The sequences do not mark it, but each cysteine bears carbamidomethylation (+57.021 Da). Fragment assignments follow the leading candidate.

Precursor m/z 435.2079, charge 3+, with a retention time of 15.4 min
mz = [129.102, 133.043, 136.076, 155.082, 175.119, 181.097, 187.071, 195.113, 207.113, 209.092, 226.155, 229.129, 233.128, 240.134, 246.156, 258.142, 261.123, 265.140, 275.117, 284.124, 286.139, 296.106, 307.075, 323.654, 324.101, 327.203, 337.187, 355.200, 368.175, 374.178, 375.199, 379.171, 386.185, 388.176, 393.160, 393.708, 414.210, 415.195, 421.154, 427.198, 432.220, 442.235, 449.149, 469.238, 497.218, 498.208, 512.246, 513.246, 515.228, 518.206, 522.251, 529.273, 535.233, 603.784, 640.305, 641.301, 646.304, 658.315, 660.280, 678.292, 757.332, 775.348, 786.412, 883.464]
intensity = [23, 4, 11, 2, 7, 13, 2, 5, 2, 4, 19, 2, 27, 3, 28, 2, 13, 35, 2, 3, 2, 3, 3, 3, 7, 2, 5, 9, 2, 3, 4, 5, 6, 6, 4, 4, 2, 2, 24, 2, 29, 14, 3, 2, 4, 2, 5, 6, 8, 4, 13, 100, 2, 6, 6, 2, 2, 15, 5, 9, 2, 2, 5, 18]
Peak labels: 175.119 y1 +R, 246.156 y2 +A, 375.199 y3 +E, 432.220 y4 +G, 529.273 y5 +P, 265.140 y5++, 658.315 y6 +E, 786.412 y7 +K, 393.708 y7++, 883.464 y8 +P, 442.235 y8++, 522.251 y9++ +C, 603.784 y10++ +Y, 261.123 b2 +PY, 421.154 b3 +C, 518.206 b4 +P, 646.304 b5 +K, 323.654 b5++, 775.348 b6 +E, 388.176 b6++, 229.129 y2-NH3, 414.210 y4-H2O, 415.195 y4-NH3, 512.246 y5-NH3, 640.305 y6-H2O, 513.246 y9-H2O++, 757.332 b6-H2O, 379.171 b6-H2O++, 233.128 a2, 393.160 a3, 155.082 internal PG, 187.071 internal GE, 226.155 internal PK, 284.124 internal EPG, 296.106 internal YC-CO, 324.101 internal YC, 337.187 internal PKE-H2O, 355.200 internal PKE, 386.185 internal CPK, 515.228 internal CPKE, 133.043 Imm-C(cam), 136.076 Imm-Y
Hits:
#1 PYCPKEPGEAR, 0.99
Modified residues: only the fixed ones
Chemical formula: C56H86N16O18S
Precursor error: -0.6 ppm
Measured neutral mass: 1302.602 Da
Stretches of unproven order: none

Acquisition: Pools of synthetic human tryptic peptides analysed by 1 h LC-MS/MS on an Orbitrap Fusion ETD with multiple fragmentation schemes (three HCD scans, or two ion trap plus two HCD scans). Recorded for this sample: run type: standard. Fragmented using HCD. No biological sample was used; the peptides were synthesised.